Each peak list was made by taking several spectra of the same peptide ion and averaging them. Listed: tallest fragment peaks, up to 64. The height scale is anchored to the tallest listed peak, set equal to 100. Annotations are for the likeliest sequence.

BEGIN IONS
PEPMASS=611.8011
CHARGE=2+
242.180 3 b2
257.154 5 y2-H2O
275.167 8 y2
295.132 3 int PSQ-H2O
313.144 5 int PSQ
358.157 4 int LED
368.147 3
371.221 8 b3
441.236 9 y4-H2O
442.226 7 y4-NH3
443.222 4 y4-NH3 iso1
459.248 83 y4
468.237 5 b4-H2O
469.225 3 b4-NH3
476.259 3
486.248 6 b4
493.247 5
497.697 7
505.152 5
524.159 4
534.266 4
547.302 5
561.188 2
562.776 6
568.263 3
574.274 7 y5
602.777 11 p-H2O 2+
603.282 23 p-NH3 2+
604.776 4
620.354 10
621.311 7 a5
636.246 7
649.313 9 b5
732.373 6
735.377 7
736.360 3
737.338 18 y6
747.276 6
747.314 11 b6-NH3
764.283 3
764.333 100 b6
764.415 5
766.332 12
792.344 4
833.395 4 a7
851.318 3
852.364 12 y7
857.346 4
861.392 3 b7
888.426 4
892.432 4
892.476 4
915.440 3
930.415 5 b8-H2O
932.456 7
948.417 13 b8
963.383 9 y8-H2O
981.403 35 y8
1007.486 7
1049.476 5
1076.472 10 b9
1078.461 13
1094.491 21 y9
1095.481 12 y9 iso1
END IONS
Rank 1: KLEDYDPSQK [99%]

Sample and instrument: The material is from Zea mays. How were the ions fragmented? By CID.